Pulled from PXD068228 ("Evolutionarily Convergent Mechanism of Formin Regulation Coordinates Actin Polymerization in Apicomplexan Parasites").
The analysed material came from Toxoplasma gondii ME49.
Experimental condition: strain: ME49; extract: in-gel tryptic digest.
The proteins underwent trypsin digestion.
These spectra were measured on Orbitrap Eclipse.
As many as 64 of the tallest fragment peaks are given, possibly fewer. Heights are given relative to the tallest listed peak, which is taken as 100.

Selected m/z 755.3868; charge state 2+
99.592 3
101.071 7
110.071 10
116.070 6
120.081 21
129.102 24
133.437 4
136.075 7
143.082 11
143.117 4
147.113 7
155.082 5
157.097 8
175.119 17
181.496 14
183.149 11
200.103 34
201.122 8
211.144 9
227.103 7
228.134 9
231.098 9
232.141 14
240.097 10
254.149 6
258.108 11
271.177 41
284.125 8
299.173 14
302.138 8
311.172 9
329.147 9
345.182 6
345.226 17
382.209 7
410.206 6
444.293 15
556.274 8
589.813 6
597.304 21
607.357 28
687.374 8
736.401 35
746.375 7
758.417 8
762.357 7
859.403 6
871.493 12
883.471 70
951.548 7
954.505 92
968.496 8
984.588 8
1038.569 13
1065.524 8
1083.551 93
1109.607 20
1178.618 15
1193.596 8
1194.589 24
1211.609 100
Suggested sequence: AAGVQEAFEYVLGR
Reliability: firm, 99%
Modified residues: none; Chemical formula: C68H104N18O21; Matched intensity: 73%; Bond coverage: 12 of 13; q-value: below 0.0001; Protein's organism: Toxoplasma gondii; Precursor neutral mass: 1508.759 Da; Order not fixed by the main ion series: none
Peak identities: 175.12 (y1); 232.14 (y2); 345.23 (y3); 444.29 (y4); 607.36 (y5); 736.40 (y6); 883.47 (y7); 954.51 (y8); 1083.55 (y9); 1211.61 (y10); 143.08 (b2); 200.10 (b3); 299.17 (b4); 556.27 (b6); 1193.60 (y10-H2O); 1194.59 (y10-NH3); 597.30 (y10-H2O++); 410.21 (b5-NH3); 271.18 (a4); 129.10 (internal GV-CO); 157.10 (internal GV); 228.13 (internal VQ); 240.10 (internal QE-H2O); 258.11 (internal QE); 329.15 (internal QEA); 101.07 (Q immonium); 120.08 (F immonium); 136.08 (Y immonium)